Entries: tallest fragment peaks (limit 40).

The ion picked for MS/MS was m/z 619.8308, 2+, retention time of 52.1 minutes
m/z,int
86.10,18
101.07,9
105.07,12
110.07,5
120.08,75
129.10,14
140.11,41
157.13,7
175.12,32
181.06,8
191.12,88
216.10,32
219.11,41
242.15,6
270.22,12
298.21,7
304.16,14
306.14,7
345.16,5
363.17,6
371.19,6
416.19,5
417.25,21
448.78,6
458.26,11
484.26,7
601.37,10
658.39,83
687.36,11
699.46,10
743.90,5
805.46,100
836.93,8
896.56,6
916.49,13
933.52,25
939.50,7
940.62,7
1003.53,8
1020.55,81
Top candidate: AFSQFGK(prop)LER (90%)
Mods: propionylation on K7
Error: +1.2 ppm
Peak annotations: 175.12 is y1 | 304.16 is y2 | 417.25 is y3 | 601.37 is y4 | 658.39 is y5 | 805.46 is y6 | 933.52 is y7 | 1020.55 is y8 | 219.11 is b2 | 306.14 is b3 | 916.49 is y7-NH3 | 458.26 is y7-H2O++ | 416.19 is b4-H2O | 191.12 is a2 | 216.10 is internal SQ | 242.15 is internal GK(prop) | 270.22 is internal K(prop)L-CO | 298.21 is internal K(prop)L | 345.16 is internal FSQ-H2O | 363.17 is internal FSQ | 86.10 is imm(L/I) | 101.07 is imm(Q) | 120.08 is imm(F)

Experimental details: The sample was taken from Homo sapiens. Recorded for this sample: strain: U2OS; material: cells (histone gel bands from total extract). enzyme=trypsin. Which instrument and fragmentation? Q Exactive HF and HCD.